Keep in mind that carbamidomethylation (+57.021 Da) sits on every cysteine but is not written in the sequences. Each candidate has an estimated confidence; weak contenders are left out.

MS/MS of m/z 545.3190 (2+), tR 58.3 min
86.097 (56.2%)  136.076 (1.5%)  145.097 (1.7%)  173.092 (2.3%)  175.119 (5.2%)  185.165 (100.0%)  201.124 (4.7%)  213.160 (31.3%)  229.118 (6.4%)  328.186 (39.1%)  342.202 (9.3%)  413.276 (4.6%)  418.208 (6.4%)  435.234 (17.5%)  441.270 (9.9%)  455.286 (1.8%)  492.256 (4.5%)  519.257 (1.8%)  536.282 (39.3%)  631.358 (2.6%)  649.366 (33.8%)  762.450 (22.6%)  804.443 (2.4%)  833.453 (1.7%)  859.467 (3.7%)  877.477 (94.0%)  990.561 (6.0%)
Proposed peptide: VIDLLTPYR
Confidence: 99%
Other contenders: none in contention
Modified residues: none
Molecular formula: C51H84N12O14
Monoisotopic mass: 1088.6230 Da
Error: +0.4 ppm
Bonds covered: 7 of 8
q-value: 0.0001
Organism: Synechocystis sp.
Neutral mass: 1088.623 Da
Order not shown by the fragments: P7-Y8
Ions assigned: 86.097 -> Imm-L/I, 136.076 -> Imm-Y, 175.119 -> y1+, 185.165 -> a2+, 201.124 -> int ID-CO, 213.160 -> b2+, 229.118 -> int ID, 328.186 -> b3+, 342.202 -> int IDL, 413.276 -> a4+, 418.208 -> y3-NH3+, 435.234 -> y3+, 441.270 -> b4+, 455.286 -> int IDLL, 519.257 -> y4-NH3+, 536.282 -> y4+, 631.358 -> y5-H2O+, 649.366 -> y5+, 762.450 -> y6+, 859.467 -> y7-H2O+, 877.477 -> y7+, 990.561 -> y8+

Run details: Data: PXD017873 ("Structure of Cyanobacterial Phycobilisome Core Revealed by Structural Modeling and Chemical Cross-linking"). Organism: Synechocystis sp. PCC 6803 substr. GT-S. Experimental condition: treatment: BS3 chemical cross-linking. The sample was digested using trypsin. Instrument = Q Exactive HF.